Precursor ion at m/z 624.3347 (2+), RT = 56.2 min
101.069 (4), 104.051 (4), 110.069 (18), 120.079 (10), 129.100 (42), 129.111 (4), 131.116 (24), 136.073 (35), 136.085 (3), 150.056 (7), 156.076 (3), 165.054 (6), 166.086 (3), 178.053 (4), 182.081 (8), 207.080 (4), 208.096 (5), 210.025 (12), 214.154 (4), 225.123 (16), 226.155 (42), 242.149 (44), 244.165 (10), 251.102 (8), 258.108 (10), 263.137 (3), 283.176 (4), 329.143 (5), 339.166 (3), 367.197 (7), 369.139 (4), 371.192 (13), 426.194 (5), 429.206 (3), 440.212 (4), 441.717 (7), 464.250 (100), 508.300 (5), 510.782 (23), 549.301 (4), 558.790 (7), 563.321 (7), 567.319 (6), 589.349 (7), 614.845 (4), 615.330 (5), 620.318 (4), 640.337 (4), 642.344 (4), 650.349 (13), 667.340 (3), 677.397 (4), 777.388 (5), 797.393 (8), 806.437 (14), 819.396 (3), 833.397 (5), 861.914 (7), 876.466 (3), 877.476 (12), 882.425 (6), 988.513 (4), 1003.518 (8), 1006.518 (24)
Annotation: y4 = 464.250, b2 = 242.149, internal-PK = 226.155, immonium Y = 136.073, y10 = 1006.518, b2-NH3 = 225.123, y8 = 806.437, y6 = 650.349, b3 = 371.192, y9 = 877.476, internal-QE = 258.108, y1 = 182.081, y5 = 563.321, y3 = 367.197, y11-H2O²⁺ = 558.790, prec-H2O²⁺ = 615.330, internal-QEA = 329.143, immonium Q = 101.069, y10-H2O = 988.513, internal-PKG = 283.176, a2 = 214.154, b7-H2O = 667.340
Candidate sequences: {"LQEAGVSVPKGY": 0.99}
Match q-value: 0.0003 | Protein: Succinate--CoA ligase [ADP-forming] subunit beta, mitochondrial (SUCLA2, Q9P2R7) | Position in protein: 64-75 | Species: Homo sapiens | Neutral mass: 1246.655 Da | Residues the ladder does not order: L1-Q2, G5-V6, K10-G11

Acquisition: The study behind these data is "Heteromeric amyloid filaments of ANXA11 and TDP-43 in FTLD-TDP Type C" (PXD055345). Source species: Homo sapiens. Sample details: material: prefrontal cortex, sarkosyl-insoluble filament extract; clinical group: FTLD-TDP type C; extract: sarkosyl-insoluble, chymotrypsin digest; fraction: 3. Enzyme used for proteolysis: chymotrypsin. Acquisition: HCD on Q Exactive Plus.